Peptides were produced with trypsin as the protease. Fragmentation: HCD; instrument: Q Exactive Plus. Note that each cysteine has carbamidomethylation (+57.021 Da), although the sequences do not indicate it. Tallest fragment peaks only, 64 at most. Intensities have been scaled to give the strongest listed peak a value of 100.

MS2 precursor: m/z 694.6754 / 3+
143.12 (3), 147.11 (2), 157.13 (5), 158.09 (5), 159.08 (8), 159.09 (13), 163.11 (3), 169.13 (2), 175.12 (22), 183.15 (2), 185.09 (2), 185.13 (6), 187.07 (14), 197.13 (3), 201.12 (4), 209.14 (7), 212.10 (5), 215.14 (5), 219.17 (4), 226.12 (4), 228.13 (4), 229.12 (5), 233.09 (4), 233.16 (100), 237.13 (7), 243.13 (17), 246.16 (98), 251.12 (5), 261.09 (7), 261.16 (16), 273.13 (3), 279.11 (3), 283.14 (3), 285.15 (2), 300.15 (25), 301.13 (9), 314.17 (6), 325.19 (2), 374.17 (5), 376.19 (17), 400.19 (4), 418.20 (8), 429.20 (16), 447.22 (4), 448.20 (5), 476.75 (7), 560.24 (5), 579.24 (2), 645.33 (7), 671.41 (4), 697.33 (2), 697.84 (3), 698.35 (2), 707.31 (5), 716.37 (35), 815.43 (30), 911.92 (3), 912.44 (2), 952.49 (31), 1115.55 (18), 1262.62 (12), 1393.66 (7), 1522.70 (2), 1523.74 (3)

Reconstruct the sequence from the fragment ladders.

Precursor m/z = 694.6754, charge = 3+, neutral mass = 2081.004 Da.

In the y series, reading runs from the C-terminus and begins at water plus a proton (19.018):
y1 175.12: +156.10 = R
y2 246.16: +71.04 = A
y4 418.20: +172.04 = a gap consistent with D + G
y6 645.33: +227.13 = a gap consistent with A + R, or L/I + N, or Q + V
y7 716.37: +71.04 = A
y8 815.43: +99.06 = V
y9 952.49: +137.06 = H
y10 1115.55: +163.06 = Y
y11 1262.62: +147.07 = F
y12 1393.66: +131.04 = M
y13 1522.70: +129.04 = E
End of the y ladder to MH+: 559.31 = an unread stretch

The b series is read from the N-terminus and starts from a proton (1.007):
b2 261.16: +260.15 = a gap consistent with F + L/I
b3 376.19: +115.03 = D
b4 447.22: +71.03 = A

Joining the ladders at b 447.22 and y 1522.70: 113.10 = L/I

Putting the steps together: [260.15]DALEMFYHVA[227.13][172.04]AR. This is not a full sequence. Mass does not tell L from I, so L stands for either.

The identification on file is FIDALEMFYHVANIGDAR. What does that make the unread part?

- FI: calculated 260.152, observed 260.15
- NI: calculated 227.127, observed 227.13
- GD: calculated 172.048, observed 172.04
Whole peptide: calculated 2081.004 Da, measured 2081.004.

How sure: confident
Marked peaks:
ion	m/z
a2	233.16
y2	246.16
y7	716.37
y9	952.49
y8	815.43
int. IDA	300.15
y1	175.12
y10	1115.55
int. LE	243.13
b3	376.19
b2	261.16
int. DALE	429.20
int. DA	187.07
y11	1262.62
int. YH	301.13
int. DA-CO	159.08
y4	418.20
int. HV-CO	209.14
y12	1393.66
y9²⁺	476.75
y6	645.33
int. EM	261.09
int. HV	237.13
int. AL	185.13
int. ALE	314.17
int. AL-CO	157.13
int. ID	229.12
int. LE-CO	215.14
y1-NH3	158.09
int. MF-CO	251.12
int. FYH	448.20
int. LEM	374.17
b4	447.22
int. NI	228.13
int. ID-CO	201.12
y4-H2O	400.19
int. EM-CO	233.09
int. YH-CO	273.13
int. MF	279.11
y12²⁺+i	697.84
y7-H2O	698.35
y12²⁺	697.33
int. VAN	285.15
int. MFYH	579.24
y13	1522.70